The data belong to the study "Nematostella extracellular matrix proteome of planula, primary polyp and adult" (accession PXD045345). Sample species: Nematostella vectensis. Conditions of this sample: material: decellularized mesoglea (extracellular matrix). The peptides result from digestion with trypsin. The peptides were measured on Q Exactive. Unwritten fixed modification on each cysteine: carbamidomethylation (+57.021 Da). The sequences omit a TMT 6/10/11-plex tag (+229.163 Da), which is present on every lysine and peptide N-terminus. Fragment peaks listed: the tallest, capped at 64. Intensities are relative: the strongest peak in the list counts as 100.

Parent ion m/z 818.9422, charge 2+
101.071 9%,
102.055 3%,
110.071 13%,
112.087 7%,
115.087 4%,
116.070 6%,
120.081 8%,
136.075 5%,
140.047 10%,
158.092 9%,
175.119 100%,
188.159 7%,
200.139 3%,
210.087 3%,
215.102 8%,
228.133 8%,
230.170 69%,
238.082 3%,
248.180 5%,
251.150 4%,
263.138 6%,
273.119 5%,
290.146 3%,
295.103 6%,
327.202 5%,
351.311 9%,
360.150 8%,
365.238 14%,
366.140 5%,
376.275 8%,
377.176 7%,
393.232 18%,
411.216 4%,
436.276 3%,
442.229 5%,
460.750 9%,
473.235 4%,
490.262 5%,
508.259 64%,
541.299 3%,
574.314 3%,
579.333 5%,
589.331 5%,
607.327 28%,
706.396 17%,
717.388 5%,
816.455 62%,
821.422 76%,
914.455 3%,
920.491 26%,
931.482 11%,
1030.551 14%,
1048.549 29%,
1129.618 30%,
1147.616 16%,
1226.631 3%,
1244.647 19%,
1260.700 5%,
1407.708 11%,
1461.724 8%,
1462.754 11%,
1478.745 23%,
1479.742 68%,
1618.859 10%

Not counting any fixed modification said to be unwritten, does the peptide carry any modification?
Modifications to report: none.

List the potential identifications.
YDVVDVQVISDR
Estimated confidence: 99%

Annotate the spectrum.
| m/z | ion |
|---|---|
| 101.071 | imm(Q) |
| 112.087 | imm(R-NH3) |
| 136.075 | imm(Y) |
| 158.092 | y1-NH3 |
| 175.119 | y1 |
| 200.139 | int(VQ-CO) |
| 215.102 | int(DV) |
| 228.133 | int(VQ) |
| 230.170 | whole tag |
| 273.119 | y2-NH3 |
| 290.146 | y2 |
| 327.202 | int(VQV) |
| 360.150 | y3-NH3 |
| 365.238 | a1 |
| 377.176 | y3 |
| 393.232 | b1 |
| 442.229 | int(VDVQ) |
| 473.235 | y4-NH3 |
| 490.262 | y4 |
| 508.259 | b2 |
| 579.333 | a3 |
| 589.331 | y5 |
| 607.327 | b3 |
| 706.396 | b4 |
| 717.388 | y6 |
| 816.455 | y7 |
| 821.422 | b5 |
| 914.455 | y8-NH3 |
| 920.491 | b6 |
| 931.482 | y8 |
| 1030.551 | y9 |
| 1048.549 | b7 |
| 1129.618 | y10 |
| 1147.616 | b8 |
| 1226.631 | y11-H2O |
| 1244.647 | y11 |
| 1260.700 | b9 |
| 1462.754 | b11 |

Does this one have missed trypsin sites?
No missed sites.

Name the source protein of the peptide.
Serine/arginine-rich splicing factor 2 (NEMVEDRAFT_v1g172093, A7SMB0), residues 28 to 39.

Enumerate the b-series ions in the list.
b1, b2, b3, b4, b5, b6, b7, b8, b9 and b11.

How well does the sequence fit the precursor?
The theoretical value, m/z 818.9408, yields a relative error of +1.7 ppm.